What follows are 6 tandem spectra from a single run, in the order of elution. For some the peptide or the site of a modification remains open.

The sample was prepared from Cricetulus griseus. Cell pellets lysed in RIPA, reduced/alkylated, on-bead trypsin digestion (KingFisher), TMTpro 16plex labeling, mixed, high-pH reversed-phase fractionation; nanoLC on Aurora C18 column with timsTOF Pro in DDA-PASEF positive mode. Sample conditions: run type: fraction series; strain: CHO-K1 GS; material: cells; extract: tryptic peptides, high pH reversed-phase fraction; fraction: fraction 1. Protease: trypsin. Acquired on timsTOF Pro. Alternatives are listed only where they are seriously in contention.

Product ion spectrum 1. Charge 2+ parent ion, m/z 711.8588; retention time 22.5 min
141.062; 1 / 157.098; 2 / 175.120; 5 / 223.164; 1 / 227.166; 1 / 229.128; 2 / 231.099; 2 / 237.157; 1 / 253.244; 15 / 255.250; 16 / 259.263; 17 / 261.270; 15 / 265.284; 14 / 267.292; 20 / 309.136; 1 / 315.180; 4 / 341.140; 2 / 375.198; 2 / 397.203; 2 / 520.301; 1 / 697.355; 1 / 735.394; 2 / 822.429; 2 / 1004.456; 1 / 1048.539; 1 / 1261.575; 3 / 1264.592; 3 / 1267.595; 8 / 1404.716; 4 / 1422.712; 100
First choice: [+304.2071]-NTQSSPEEAR, 90%
Explained peaks:
175.120,y1
229.128,y2-NH3
375.198,y3
520.301,b2
735.394,b4
822.429,b5
1004.456,y9
1048.539,b7
1422.712,precursor

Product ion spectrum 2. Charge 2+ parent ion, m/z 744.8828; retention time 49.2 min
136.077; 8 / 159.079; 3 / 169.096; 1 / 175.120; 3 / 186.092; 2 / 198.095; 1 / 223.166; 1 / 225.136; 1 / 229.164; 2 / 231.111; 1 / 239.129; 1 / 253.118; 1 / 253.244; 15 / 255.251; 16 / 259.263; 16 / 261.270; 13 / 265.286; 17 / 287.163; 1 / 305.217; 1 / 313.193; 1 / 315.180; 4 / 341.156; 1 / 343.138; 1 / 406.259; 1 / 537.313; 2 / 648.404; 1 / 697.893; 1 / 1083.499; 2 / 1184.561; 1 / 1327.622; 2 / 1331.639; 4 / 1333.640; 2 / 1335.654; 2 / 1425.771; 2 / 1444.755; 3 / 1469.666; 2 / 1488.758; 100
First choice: [+304.2071]-TGNVTSEGTYR, 60%
Explained peaks:
136.077,immonium Y
175.120,y1
305.217,intact tag
406.259,b1
1083.499,y10
1488.758,precursor

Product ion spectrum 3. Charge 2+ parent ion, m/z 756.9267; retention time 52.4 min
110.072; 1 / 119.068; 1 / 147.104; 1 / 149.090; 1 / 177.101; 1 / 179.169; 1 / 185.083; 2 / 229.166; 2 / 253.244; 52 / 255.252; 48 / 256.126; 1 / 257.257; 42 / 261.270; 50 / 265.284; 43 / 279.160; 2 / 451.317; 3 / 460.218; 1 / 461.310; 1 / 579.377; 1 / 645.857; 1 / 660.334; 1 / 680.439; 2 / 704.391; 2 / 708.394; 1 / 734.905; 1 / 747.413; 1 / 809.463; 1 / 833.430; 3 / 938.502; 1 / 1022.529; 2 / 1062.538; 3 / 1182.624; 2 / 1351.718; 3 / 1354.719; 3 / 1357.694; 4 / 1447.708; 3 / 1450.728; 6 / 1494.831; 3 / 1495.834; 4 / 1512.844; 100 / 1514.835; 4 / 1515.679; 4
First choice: [+304.2071]-GVNEETQK[+304.2071], 90%
Taxon: Cricetulus griseus
Explained peaks:
451.317,y1
461.310,b2
579.377,y2
680.439,y3
704.391,b4
809.463,y4
833.430,b5
938.502,y5
1062.538,b7
1512.844,precursor

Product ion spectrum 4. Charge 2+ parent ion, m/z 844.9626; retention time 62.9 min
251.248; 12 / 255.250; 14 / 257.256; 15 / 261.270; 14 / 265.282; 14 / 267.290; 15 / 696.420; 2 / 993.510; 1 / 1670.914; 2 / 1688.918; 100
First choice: [+304.2071]-EETTEVSASK[+304.2071], 60%
Explained peaks:
696.420,y4
993.510,b6
1688.918,precursor

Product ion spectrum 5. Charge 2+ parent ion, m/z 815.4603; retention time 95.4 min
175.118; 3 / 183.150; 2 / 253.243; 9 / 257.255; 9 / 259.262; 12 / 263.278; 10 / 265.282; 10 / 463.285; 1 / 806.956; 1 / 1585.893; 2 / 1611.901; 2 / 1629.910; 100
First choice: [+304.2071]-GTPLNTEVPLER, 60%
Explained peaks:
175.118,y1
463.285,b2
806.956,precursor-NH3^2+
1629.910,precursor

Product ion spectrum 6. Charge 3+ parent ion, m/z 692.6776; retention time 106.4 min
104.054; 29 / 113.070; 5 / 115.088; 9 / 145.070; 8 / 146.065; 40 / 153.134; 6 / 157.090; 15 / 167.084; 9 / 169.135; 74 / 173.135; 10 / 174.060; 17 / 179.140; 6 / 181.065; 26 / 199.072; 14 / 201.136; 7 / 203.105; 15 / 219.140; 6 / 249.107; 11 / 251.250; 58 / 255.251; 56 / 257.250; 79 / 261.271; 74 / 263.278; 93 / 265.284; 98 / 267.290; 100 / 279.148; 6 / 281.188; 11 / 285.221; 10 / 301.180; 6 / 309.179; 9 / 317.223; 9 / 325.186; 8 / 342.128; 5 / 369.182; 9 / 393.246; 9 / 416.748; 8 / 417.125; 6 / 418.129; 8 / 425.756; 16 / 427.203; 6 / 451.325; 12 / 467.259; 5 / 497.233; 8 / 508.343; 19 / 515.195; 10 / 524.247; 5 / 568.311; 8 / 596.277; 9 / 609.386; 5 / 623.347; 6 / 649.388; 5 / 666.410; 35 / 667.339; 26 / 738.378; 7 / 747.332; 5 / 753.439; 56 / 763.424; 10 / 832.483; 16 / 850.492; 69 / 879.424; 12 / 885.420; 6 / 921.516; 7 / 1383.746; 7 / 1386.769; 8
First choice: [+42.0106]-MEDPVQDGVAAAPSGTGK[+304.2071], 99%
Taxon: Cricetulus griseus
Explained peaks:
104.054,immonium M
146.065,a1
174.060,b1
325.186,int PVQ
342.128,int EDP
416.748,y6-H2O^2+
418.129,b3
425.756,y6^2+
451.325,y1
497.233,int PVQDG
508.343,y2
609.386,y3
649.388,y4-NH3
666.410,y4
753.439,y5
832.483,y6-H2O
850.492,y6
921.516,y7